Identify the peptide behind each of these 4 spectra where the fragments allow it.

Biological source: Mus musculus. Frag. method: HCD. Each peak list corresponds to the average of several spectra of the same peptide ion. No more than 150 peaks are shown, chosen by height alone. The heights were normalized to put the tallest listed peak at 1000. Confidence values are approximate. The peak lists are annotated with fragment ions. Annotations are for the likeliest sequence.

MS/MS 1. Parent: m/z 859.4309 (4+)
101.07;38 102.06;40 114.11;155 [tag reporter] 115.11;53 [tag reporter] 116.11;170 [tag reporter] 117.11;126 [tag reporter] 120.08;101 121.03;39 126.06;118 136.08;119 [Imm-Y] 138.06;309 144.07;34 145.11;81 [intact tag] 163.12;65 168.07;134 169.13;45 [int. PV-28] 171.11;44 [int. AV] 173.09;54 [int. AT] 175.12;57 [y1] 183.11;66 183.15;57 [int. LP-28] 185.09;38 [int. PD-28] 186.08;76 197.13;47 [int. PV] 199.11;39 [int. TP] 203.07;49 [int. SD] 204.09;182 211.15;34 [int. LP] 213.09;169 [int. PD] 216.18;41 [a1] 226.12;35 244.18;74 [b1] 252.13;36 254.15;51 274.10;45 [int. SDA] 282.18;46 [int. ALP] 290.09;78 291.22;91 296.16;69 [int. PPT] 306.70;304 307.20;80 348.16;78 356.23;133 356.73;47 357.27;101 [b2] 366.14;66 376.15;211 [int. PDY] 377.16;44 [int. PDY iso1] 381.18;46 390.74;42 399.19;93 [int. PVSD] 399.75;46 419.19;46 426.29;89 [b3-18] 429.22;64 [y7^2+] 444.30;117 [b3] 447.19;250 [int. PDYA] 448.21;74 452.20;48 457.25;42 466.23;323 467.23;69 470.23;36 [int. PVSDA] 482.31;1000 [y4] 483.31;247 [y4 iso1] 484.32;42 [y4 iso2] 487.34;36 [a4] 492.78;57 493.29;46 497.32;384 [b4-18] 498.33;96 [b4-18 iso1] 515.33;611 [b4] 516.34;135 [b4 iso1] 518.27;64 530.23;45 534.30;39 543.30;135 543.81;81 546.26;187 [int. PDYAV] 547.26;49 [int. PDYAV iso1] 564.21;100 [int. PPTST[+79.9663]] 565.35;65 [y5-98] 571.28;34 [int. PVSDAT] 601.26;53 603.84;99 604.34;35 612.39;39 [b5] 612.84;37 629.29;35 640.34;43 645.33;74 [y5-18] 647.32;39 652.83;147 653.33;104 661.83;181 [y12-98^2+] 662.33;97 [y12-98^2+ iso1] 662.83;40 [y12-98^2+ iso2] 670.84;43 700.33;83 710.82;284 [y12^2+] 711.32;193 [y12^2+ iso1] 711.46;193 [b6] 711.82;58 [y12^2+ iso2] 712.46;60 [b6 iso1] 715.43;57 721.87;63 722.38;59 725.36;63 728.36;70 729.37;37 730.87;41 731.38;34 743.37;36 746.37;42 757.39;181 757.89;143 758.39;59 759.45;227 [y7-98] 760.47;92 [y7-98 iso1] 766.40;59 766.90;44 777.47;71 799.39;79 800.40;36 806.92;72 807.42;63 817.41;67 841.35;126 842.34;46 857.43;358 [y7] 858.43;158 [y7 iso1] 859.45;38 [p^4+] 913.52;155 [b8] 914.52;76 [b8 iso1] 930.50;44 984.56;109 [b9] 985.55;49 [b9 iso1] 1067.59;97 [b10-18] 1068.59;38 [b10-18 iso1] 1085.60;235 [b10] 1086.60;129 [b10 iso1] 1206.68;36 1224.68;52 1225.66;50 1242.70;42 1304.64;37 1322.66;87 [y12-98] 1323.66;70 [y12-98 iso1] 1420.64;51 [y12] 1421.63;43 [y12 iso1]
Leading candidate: [+144.1021]-VISAPVSDATPDYAVVTALPPTST[+79.9663]PPT[+79.9663]PPLR, 50% / [+144.1021]-VISAPVSDATPDYAVVTALPPTS[+79.9663]TPPT[+79.9663]PPLR, 30% / [+144.1021]-VISAPVSDATPDYAVVTALPPT[+79.9663]STPPT[+79.9663]PPLR, 10%
The doubt is over which residue is modified.

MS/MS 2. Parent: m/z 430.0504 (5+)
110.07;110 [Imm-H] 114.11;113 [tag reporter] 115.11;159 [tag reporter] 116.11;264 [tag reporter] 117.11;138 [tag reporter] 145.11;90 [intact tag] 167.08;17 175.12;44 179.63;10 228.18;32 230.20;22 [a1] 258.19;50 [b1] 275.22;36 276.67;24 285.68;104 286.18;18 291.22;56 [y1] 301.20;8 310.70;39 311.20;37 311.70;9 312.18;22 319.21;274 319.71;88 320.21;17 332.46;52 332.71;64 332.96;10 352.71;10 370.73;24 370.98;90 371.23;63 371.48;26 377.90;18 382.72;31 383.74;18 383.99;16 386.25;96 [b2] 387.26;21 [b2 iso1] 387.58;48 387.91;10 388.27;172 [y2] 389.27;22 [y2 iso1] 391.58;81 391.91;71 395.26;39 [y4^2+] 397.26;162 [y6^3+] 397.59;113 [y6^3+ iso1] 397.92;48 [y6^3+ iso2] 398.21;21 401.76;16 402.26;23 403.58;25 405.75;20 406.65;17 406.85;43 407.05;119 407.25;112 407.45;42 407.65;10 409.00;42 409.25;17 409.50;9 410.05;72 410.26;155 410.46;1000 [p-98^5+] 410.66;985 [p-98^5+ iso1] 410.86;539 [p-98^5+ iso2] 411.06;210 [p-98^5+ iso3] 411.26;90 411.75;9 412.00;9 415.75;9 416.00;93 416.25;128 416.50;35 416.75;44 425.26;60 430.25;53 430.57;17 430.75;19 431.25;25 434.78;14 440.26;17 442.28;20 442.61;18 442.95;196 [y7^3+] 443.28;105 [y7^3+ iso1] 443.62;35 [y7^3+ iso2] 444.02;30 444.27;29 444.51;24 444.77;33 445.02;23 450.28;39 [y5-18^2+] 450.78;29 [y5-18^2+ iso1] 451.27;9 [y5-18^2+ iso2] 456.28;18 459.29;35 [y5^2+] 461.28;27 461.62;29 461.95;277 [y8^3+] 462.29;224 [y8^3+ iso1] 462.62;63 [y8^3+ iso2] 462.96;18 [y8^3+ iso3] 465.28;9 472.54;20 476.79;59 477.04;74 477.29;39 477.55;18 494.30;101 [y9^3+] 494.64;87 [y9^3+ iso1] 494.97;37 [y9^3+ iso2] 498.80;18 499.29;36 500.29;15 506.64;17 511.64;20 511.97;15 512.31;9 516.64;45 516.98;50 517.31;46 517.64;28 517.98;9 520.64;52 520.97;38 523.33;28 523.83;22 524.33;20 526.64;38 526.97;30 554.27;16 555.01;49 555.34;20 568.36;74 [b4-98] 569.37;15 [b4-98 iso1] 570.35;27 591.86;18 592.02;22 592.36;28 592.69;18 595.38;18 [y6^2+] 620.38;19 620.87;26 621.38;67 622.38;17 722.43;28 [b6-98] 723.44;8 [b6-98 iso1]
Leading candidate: [+144.1021]-LQLS[+79.9663]PGHK[+144.1021]QK[+144.1021]EPK[+144.1021], 99%

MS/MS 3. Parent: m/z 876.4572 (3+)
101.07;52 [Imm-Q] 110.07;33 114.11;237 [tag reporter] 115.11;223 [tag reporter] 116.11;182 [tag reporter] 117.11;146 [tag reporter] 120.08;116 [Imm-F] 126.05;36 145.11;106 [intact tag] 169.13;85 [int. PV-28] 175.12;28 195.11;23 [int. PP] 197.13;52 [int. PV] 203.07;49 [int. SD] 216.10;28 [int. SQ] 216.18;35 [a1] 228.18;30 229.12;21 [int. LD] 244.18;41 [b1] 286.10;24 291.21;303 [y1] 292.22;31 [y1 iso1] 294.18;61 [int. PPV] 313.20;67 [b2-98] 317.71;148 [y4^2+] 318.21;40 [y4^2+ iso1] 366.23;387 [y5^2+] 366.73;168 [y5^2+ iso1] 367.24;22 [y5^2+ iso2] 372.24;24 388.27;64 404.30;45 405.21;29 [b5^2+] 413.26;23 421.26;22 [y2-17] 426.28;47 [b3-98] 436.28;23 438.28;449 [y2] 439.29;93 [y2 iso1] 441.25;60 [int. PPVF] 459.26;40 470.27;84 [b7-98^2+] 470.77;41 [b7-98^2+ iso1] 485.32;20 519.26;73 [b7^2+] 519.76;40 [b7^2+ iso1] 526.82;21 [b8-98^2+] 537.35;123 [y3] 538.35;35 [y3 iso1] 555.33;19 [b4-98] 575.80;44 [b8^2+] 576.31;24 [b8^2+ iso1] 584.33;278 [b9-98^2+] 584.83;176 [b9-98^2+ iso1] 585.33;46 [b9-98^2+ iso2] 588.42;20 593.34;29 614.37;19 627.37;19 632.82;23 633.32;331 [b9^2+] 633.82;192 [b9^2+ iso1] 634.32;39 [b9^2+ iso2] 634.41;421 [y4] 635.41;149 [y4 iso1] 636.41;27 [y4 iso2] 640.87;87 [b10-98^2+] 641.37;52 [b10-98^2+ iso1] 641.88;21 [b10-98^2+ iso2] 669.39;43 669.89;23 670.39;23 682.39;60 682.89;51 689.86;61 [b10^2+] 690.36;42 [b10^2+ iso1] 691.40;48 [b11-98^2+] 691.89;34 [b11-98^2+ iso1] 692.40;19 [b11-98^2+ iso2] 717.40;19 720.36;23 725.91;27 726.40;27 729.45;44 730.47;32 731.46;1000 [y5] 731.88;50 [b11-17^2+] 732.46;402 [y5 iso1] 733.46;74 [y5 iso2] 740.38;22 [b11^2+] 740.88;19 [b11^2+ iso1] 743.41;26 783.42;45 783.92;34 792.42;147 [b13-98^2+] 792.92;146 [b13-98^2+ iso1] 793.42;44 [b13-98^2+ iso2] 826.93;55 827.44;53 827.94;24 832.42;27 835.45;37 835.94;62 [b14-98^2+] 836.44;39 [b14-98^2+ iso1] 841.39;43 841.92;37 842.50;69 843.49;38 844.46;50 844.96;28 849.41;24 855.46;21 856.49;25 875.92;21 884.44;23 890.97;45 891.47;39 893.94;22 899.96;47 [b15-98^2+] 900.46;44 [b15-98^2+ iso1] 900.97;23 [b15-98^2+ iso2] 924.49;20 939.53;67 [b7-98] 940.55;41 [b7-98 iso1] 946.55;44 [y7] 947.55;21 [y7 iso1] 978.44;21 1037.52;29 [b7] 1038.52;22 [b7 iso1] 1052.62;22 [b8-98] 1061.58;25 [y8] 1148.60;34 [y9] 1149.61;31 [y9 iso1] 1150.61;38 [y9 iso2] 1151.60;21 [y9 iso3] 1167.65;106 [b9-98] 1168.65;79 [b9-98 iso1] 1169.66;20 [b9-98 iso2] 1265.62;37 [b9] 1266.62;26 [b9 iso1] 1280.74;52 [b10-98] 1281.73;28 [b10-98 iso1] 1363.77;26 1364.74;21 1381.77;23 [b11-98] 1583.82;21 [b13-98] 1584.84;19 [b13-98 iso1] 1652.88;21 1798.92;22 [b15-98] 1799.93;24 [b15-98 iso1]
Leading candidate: [+144.1021]-VS[+79.9663]LERLDLDLTSDSQPPVFK[+144.1021], 99%

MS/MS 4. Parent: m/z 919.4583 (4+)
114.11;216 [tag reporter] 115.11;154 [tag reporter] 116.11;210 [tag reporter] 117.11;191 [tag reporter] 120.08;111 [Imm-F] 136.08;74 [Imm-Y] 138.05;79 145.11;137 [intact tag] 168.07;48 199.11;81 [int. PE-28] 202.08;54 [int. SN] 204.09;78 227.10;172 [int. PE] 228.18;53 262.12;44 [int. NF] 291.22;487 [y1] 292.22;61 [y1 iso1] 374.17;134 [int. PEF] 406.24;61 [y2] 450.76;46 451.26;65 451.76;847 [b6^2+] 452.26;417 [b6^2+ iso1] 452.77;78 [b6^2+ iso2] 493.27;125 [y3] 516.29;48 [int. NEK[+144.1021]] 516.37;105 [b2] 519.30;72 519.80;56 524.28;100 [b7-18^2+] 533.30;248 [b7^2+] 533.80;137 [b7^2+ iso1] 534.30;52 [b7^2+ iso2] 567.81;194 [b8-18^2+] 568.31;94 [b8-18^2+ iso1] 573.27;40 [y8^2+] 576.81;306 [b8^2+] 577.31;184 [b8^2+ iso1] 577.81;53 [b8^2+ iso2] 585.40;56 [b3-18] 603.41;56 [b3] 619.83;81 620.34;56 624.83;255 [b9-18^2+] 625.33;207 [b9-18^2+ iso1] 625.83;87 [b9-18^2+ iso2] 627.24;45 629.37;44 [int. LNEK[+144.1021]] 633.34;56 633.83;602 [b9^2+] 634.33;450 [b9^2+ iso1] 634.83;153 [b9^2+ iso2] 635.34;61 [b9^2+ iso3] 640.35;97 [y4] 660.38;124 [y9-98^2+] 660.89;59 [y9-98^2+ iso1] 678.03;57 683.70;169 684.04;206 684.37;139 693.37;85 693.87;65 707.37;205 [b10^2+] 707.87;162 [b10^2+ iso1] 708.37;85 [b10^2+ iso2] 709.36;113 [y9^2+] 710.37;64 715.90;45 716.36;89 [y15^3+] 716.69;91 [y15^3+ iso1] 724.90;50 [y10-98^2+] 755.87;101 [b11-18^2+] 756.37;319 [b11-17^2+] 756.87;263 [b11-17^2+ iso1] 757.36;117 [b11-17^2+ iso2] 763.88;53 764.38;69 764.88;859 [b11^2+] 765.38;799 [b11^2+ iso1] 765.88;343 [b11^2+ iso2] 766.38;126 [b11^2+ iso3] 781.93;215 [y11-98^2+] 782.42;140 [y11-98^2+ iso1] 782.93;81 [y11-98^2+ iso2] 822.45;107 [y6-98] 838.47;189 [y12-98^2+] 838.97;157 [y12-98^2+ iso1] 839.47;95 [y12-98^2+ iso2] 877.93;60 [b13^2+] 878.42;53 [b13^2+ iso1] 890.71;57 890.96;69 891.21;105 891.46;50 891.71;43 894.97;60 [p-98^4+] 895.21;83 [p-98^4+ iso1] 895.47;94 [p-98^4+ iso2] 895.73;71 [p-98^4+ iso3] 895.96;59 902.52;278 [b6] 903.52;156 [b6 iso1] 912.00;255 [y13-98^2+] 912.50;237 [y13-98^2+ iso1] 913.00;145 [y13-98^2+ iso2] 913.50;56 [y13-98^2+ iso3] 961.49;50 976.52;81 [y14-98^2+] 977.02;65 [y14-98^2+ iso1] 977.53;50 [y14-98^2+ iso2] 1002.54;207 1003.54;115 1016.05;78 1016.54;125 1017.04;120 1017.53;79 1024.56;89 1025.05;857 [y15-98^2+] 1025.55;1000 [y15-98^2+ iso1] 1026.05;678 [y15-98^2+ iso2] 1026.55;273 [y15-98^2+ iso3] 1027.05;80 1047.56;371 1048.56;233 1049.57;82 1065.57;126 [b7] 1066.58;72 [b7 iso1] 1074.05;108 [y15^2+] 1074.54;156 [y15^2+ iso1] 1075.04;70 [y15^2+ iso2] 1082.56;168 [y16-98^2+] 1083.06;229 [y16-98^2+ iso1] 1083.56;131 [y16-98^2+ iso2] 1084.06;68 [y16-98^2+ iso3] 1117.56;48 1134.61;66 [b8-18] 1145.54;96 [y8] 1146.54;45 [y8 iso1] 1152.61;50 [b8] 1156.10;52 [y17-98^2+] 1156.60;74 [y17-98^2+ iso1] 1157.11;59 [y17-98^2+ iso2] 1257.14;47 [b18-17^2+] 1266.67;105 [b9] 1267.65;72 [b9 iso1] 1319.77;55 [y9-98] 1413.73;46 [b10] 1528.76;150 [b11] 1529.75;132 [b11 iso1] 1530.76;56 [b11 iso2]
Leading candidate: [+144.1021]-VK[+144.1021]SPSDYSNFDPEFLNEK[+144.1021]PQLS[+79.9663]FSDK[+144.1021], 99%